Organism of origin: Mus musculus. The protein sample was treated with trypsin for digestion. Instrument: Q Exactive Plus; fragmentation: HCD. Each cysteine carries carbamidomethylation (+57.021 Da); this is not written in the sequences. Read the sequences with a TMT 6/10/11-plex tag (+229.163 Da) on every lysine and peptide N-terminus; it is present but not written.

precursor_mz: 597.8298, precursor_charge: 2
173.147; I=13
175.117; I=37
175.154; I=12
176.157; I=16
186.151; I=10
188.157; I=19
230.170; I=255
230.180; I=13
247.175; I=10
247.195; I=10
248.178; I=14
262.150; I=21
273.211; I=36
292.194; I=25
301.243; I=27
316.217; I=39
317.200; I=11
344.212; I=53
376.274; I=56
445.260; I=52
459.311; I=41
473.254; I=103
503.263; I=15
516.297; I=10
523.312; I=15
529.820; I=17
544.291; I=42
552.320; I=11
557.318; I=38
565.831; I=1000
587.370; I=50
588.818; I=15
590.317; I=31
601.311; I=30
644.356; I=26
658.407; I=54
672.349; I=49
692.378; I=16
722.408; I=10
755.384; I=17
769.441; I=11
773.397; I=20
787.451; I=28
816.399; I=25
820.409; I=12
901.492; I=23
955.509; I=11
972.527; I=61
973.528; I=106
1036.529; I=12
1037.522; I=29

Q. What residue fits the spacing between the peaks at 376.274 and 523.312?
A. That is a gap of 147.038, so it matches methionine (M) with oxidation (residue mass 147.035).

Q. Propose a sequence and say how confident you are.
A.
1. NEAGAM(+15.99)K (99%)

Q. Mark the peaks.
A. y1 (376.274), y2 (523.312), y5 (722.408), b1 (344.212), b2 (473.254), b3 (544.291), b4 (601.311), b5 (672.349), y2-CH4SO (459.311), y4-CH4SO (587.370), y5-CH4SO (658.407), y6-CH4SO (787.451), b6-CH4SO (755.384), a1 (316.217), a2 (445.260), a3 (516.297), a5 (644.356), precursor-CH4SO 2+ (565.831), cleaved tag (230.170)

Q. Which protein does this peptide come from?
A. Zinc finger CCCH-type antiviral protein 1 (Zc3hav1, Q3UPF5), residues 362 to 368.

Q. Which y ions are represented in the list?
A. y1, y2 and y5.

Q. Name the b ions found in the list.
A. b1, b2, b3, b4 and b5.